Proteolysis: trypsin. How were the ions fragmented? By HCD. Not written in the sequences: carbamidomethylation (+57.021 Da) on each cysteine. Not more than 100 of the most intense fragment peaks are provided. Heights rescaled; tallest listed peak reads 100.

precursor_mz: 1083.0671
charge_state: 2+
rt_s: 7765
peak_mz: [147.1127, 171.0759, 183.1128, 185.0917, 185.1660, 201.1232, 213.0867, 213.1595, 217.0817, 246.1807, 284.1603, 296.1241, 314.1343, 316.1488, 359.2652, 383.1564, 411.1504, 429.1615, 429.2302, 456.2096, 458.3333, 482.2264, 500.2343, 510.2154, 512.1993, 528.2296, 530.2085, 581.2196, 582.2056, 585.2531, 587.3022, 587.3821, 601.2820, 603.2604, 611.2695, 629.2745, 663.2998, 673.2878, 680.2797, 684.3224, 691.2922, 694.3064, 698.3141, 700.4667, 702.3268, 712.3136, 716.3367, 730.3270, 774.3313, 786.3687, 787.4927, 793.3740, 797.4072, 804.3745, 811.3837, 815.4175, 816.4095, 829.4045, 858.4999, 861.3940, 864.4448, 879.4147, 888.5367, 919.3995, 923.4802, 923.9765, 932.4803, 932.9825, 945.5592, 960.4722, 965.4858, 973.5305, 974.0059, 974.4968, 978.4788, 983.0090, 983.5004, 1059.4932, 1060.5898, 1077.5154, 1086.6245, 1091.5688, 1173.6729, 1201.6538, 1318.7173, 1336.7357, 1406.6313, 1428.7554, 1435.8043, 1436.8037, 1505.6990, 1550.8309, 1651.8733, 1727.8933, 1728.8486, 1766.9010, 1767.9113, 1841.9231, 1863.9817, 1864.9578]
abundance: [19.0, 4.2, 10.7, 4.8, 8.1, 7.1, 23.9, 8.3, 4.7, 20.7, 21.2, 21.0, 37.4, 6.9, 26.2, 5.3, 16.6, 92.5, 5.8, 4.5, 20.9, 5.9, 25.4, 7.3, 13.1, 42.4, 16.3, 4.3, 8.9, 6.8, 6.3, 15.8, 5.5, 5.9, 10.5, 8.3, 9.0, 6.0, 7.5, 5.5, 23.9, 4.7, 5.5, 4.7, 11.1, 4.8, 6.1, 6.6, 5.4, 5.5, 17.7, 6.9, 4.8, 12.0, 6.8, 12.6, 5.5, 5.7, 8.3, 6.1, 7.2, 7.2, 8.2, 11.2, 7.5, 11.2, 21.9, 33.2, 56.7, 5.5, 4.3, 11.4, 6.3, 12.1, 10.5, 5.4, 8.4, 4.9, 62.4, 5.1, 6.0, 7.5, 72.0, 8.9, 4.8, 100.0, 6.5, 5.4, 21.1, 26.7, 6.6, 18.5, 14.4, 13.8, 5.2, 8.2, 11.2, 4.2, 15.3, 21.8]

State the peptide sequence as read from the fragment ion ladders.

From precursor m/z 1083.0671 and charge 2+, the neutral mass comes to 2164.120 Da.

y series read C-terminus first; origin at water plus a proton (19.018):
y1 147.1127: +128.0949 = K
y2 246.1807: +99.0680 = V
y3 359.2652: +113.0845 = L/I
y4 458.3333: +99.0681 = V
y5 587.3821: +129.0488 = E
y6 700.4667: +113.0846 = L/I
y7 787.4927: +87.0260 = S
y8 888.5367: +101.0440 = T
y9 945.5592: +57.0225 = G
y10 1060.5898: +115.0306 = D
y11 1173.6729: +113.0831 = L/I
y12 1336.7357: +163.0628 = Y
y13 1435.8043: +99.0686 = V
y14 1550.8309: +115.0266 = D
y15 1651.8733: +101.0424 = T
y16 1766.9010: +115.0277 = D
What remains between the final y ion and the whole peptide (MH+)? 398.23 = an unresolved gap

We read the b series from the N-terminus, starting from a proton (1.007):
b2 201.1232: +200.1159 = a gap consistent with L/I + S, or T + V
b(n) 730.3270: +529.2038 = an unresolved gap
b(n) 829.4045: +99.0775 = V

From b 201.1232, y 1766.9010 and the neutral mass: 198.11 = a gap consistent with P + T

The steps fix [gap 200.1159][gap 198.11]DTDVYLDGTSLEVLVK, where a mass stands for residues that they leave open. L = Leu or Ile.

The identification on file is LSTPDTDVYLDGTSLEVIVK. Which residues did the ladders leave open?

200.1159 Da is LS, whose residues add up to 200.116.
198.11 Da is TP, whose residues add up to 198.100.
The peptide's calculated mass is 2164.115 Da.

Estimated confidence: 0.99
Marked peaks: y1+ (147.1127); b2-H2O+ (183.1128); PD-CO internal (185.0917); VI-CO internal (185.1660); b2+ (201.1232); PD internal (213.0867); VI internal (213.1595); DT internal (217.0817); y2+ (246.1807); b3-H2O+ (284.1603); TPD-H2O internal (296.1241); TPD internal (314.1343); TDV internal (316.1488); y3+ (359.2652); PDTD internal (429.1615); y4+ (458.3333); PDTDV internal (528.2296); y5+ (587.3821); PDTDVY internal (691.2922); y6+ (700.4667); a7+ (702.3268); b7-H2O+ (712.3136); b7+ (730.3270); y7+ (787.4927); b8-H2O+ (811.3837); b8+ (829.4045); y8+ (888.5367); y17-H2O++ (923.4802); y17-NH3++ (923.9765); y17++ (932.4803); y17++ isotope (932.9825); y9+ (945.5592); y18-H2O++ (974.0059); y18-NH3++ (974.4968); y18++ (983.0090); y10+ (1060.5898); y11+ (1173.6729); y12-H2O+ (1318.7173); y12+ (1336.7357); y13+ (1435.8043); y13+ isotope (1436.8037); y14+ (1550.8309); y15+ (1651.8733); y16+ (1766.9010); y16+ isotope (1767.9113); y17+ (1863.9817)